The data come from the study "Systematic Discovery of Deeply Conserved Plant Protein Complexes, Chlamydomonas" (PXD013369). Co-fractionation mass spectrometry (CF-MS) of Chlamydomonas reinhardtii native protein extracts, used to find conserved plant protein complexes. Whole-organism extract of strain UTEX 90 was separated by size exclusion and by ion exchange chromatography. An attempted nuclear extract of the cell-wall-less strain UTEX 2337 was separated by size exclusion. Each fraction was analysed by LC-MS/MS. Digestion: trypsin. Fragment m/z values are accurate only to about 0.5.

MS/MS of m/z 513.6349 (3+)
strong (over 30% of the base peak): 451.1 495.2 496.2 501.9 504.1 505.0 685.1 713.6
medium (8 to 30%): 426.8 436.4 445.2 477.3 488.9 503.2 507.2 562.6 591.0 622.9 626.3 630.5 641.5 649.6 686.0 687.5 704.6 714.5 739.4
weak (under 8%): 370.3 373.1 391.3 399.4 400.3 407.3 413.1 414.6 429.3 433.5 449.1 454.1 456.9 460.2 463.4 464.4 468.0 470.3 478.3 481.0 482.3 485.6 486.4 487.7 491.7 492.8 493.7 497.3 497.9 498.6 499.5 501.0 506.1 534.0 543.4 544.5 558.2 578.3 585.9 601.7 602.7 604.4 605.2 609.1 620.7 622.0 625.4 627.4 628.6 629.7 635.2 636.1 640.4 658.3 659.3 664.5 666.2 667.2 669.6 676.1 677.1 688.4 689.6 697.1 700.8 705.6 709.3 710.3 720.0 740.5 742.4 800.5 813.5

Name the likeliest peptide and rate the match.
LGSTGGTLLTQHLLK (confidence 99%)

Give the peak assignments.
- 426.8: y7++
- 445.2: a6
- 451.1: b10++
- 562.6: y10++
- 591.0: y11++
- 641.5: y12++
- 685.1: y13++
- 687.5: b8
- 688.4: b8 isotope
- 704.6: y14-H2O++
- 713.6: y14++
- 739.4: y6
- 740.5: y6 isotope
- 800.5: b9